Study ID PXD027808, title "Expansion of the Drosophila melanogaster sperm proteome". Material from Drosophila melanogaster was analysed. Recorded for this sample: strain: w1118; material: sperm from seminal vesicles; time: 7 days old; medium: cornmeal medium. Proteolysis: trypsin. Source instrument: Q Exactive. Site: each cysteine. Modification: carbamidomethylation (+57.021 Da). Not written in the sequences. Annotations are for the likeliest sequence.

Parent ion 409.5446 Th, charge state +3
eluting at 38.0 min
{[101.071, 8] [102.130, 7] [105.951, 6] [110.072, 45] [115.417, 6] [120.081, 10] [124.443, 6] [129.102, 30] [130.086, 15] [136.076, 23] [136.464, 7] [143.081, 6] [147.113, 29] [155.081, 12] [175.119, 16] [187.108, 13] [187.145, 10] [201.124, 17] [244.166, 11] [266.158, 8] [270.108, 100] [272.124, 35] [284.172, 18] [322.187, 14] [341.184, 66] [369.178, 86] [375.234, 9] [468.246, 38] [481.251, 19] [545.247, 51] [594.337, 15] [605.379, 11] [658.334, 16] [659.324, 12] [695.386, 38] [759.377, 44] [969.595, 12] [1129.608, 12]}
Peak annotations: 110.07: H immonium, 129.10: y1-H2O, 130.09: y1-NH3, 147.11: y1, 155.08: b2, 201.12: internal VT, 270.11: b3, 272.12: internal GDV, 284.17: y2, 341.18: a4, 369.18: b4, 468.25: b5, 481.25: y4-CH4SO, 545.25: y4, 594.34: y5-CH4SO, 658.33: y5, 695.39: y6-CH4SO, 759.38: y6
Peptide candidates:
1. PGDVVTLM[+15.9949]NHK, probability 0.99
Elemental formula: C52H87N15O17S | Monoisotopic mass: 1225.6125 Da | Matched intensity: 77% | Species: Drosophila melanogaster | Neutral mass: 1225.612 Da | Stretches of unproven order: P1-G2, M8-N9